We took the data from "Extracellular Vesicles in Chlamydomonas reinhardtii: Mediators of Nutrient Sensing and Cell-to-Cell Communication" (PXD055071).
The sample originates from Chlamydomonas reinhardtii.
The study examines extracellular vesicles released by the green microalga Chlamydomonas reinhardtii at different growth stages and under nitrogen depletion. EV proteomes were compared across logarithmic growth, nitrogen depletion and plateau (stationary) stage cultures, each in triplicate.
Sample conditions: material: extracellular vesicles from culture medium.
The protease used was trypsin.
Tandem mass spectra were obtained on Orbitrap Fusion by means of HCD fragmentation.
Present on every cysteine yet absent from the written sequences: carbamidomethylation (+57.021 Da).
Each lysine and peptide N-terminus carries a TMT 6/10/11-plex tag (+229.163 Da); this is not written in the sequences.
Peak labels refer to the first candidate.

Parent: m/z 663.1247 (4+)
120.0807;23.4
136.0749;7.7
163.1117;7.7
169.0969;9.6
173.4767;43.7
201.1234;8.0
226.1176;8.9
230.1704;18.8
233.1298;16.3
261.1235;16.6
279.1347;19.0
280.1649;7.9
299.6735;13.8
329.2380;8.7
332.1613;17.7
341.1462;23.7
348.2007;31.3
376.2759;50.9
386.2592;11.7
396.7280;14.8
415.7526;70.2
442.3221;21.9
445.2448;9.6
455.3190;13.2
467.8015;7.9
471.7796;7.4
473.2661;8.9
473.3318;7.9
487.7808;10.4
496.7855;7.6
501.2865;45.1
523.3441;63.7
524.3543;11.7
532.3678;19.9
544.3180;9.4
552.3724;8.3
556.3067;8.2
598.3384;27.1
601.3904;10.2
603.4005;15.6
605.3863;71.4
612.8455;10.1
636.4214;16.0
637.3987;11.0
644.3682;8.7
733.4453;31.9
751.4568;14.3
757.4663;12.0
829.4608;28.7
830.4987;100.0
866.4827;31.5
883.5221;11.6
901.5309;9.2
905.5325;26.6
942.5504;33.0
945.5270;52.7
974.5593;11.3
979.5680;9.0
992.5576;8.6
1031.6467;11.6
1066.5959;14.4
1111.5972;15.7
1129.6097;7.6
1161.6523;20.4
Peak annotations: y2 +PY at 279.1347 | y4 +PK at 733.4453 | y5(2+) +P at 415.7526 | y6 +A at 901.5309 | y8 +PY at 1161.6523 | b1 +V at 329.2380 | b2 +L at 442.3221 | b3 +Y at 605.3863 | b5 +PQ at 830.4987 | b6 +D at 945.5270 | b8 +PS at 1129.6097 | y2-H2O at 261.1235 | b8-H2O at 1111.5972 | internal PYA at 332.1613 | internal PQD at 341.1462 | internal PSIF at 445.2448 | internal PPK at 552.3724 | internal PYAPPK at 883.5221 | imm(F) at 120.0807 | imm(Y) at 136.0749 | intact tag at 230.1704
Peptide: VLYPQDPSIFVPYAPPKPY
Assignment confidence: very strong, 99%
Modifications: only the fixed ones; Chemical formula: C125[13C]8H195N23[15N]2O31; Monoisotopic mass: 2648.4660 Da; Bond coverage: 11 of 18; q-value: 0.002; Source protein: 4Fe-4S ferredoxin-type domain-containing protein (CHLRE_03g204450v5, A0A2K3DZ46); Neutral mass: 2648.470 Da; Cleavage: one end was not made by the enzyme